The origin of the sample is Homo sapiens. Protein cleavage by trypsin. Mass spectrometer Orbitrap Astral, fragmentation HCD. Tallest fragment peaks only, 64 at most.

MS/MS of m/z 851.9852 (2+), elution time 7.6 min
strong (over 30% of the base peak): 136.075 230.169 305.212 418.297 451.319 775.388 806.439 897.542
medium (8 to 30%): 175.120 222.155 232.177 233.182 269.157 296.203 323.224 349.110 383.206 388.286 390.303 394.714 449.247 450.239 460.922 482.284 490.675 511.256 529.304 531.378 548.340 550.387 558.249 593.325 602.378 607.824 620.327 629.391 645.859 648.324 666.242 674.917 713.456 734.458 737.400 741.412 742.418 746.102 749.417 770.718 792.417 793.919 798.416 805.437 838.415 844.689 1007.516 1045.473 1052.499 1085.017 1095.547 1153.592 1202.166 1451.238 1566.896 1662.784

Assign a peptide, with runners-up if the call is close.
  [+304.2071]-LIC[+57.0215]DPSYVK[+304.2071]	0.99

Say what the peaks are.
136.075 = imm Y, 305.212 = cleaved tag, 390.303 = a1, 418.297 = b1, 451.319 = y1, 531.378 = b2, 550.387 = y2, 713.456 = y3, 806.439 = b4, 897.542 = y5, 1153.592 = b7

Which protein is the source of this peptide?
Rab GDP dissociation inhibitor beta (GDI2, P50395), residues 280 to 288.

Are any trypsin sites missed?
No.

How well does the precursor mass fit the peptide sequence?
-3.7 ppm, based on a calculated m/z of 851.9883.